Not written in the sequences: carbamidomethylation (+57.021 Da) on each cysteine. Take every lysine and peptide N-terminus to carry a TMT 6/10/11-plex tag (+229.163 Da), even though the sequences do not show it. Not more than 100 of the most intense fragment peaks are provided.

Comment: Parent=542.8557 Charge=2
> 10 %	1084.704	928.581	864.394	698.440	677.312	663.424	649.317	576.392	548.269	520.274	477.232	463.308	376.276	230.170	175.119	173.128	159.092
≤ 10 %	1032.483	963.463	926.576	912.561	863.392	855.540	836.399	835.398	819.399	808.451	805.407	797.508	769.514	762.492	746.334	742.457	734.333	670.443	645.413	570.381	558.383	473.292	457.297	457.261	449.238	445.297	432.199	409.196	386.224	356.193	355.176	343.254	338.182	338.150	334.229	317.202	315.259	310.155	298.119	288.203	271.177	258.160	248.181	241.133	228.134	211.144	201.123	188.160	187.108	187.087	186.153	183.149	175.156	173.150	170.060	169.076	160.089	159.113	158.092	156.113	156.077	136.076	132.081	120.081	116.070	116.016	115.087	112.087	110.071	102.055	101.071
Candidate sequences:
1. LGGLQVLR, probability 90%
Calculated mass: 1083.6967 Da | Share of listed intensity explained: 19% | Bond coverage: 6 of 7 | Protein: Nucleotide exchange factor SIL1 (SIL1, Q9H173)
Fragment ions: 101.071 [Imm-Q], 112.087 [Imm-R-NH3], 158.092 [y1-NH3], 175.119 [y1], 230.170 [intact tag], 271.177 [y2-NH3], 288.203 [y2], 315.259 [a1], 343.254 [b1], 457.297 [b3], 570.381 [b4], 670.443 [a5], 698.440 [b5], 742.457 [y7], 769.514 [a6], 797.508 [b6], 1084.704 [precursor]

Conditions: Organism of origin: Homo sapiens. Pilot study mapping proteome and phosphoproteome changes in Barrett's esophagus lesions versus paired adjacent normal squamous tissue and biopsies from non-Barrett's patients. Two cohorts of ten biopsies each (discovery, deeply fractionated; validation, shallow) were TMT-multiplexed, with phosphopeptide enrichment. Sample conditions: material: esophageal biopsy; multiplexed: Barrett's esophagus, paired adjacent normal and non-Barrett's control biopsies. The enzyme used for digestion was trypsin. The experiment used Q Exactive HF-X as its mass spectrometer. The peak lists were processed by MaxQuant, which moves fragments of known charge to their 1+ m/z.